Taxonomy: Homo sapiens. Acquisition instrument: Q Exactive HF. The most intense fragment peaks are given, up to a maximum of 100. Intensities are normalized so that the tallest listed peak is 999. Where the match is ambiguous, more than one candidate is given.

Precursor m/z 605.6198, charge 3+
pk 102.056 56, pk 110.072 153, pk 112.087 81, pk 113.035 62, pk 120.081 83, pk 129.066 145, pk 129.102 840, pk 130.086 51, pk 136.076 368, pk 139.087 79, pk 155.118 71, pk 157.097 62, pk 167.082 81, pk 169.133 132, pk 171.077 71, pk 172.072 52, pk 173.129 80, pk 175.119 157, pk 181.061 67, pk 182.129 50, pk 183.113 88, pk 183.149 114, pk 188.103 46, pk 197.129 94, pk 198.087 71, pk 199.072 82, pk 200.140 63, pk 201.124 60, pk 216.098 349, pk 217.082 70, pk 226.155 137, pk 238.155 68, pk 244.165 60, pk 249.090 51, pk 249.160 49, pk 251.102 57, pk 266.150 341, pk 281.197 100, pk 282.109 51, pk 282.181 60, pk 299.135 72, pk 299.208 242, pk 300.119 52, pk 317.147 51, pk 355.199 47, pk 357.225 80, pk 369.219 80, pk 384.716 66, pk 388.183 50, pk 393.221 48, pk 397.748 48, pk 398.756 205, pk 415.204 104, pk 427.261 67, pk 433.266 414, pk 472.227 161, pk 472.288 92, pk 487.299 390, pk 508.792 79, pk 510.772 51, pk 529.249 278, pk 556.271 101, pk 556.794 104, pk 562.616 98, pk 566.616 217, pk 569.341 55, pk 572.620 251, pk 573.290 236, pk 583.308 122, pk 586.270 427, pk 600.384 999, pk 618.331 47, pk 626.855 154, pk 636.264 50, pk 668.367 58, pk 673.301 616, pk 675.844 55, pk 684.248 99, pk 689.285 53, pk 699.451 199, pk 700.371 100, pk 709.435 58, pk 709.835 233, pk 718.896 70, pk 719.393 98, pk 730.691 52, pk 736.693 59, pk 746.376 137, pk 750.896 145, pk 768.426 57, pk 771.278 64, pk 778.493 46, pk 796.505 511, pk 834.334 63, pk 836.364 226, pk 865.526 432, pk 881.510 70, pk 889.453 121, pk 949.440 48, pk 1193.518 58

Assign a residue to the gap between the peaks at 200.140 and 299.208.
The residue mass of valine (V) is 99.068, which matches the gap of 99.068.

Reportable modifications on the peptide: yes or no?
Yes, the peptide is modified: phosphorylation on S17.

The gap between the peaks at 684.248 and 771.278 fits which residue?
Delta = 87.030; match: serine (S) (residue mass 87.032).

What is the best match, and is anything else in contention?
KAVPKEDIYSGGGGGGS[Phospho]R (prob. 99%)

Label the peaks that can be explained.
673.301 [y9-H3PO4]; 586.270 [y8-H3PO4]; 136.076 [imm. Y]; 529.249 [y7-H3PO4]; 299.208 [b3]; 709.835 [y15-H3PO4++]; 836.364 [y10-H3PO4]; 472.227 [y6-H3PO4]; 175.119 [y1]; 746.376 [int(PKEDIY)]; 583.308 [int(PKEDI)]; 415.204 [y5-H3PO4]; 281.197 [b3-H2O]; 684.248 [y8]; 183.113 [b2-NH3]; 112.087 [imm. R-NH3]; 881.510 [b8]; 384.716 [b7++]; 771.278 [y9]; 200.140 [b2]; 282.181 [b3-NH3]; 1193.518 [y13-H3PO4]; 768.426 [b7]; 102.056 [imm. E]; 172.072 [int(GGG)]; 182.129 [b2-H2O]; 355.199 [int(PKE)]

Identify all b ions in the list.
b2, b3, b7 and b8.